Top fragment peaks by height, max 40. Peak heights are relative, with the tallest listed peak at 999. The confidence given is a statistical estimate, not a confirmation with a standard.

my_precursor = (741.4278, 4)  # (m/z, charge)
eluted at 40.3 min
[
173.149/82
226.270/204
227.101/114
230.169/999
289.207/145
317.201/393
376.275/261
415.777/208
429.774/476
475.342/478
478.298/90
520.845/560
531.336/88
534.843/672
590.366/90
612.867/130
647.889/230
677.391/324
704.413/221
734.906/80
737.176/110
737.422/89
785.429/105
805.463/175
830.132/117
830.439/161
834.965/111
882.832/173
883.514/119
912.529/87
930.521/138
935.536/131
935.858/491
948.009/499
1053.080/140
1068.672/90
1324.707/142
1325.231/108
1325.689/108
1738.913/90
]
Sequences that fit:
- [TMT6plex]-SPSK[TMT6plex]PLPEVTDEYK[TMT6plex]NDVK[TMT6plex] - secure, 99%
Mods: a TMT 6/10/11-plex tag on the N-terminus, a TMT 6/10/11-plex tag on K4, a TMT 6/10/11-plex tag on K14 and a TMT 6/10/11-plex tag on K18
Precursor error: -0.4 ppm
Backbone bonds with an ion: 14 of 17
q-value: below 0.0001
Protein's organism: Homo sapiens
Observed mass: 2961.682 Da
Residues the ladder does not order: P2-K4, P7-E8
Assigned peaks:
227.10,int PE
230.17,intact tag
289.21,a1
317.20,b1
376.28,y1
429.77,b4 2+
475.34,y2
478.30,b5 2+
531.34,y5 2+
534.84,b6 2+
590.37,y3
612.87,y6 2+
647.89,b8 2+
677.39,y7 2+
704.41,y4
734.91,y8 2+
737.18,parent-NH3 4+
737.42,parent-NH3 4+ isotope
785.43,y9 2+
805.46,b11 2+
830.13,b16 3+
834.97,y10 2+
882.83,y17 3+
948.01,y12 2+
1053.08,y14 2+
1068.67,b6

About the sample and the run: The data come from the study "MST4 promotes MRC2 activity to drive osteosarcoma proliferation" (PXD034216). Origin (species): Homo sapiens. Experimental condition: strain: SaOS-2; material: osteosarcoma cells; tmt mix: MST4 overexpression and empty vector control, three replicates each. Protease for the digest: trypsin. Instrument: Orbitrap Fusion (fragmentation by HCD).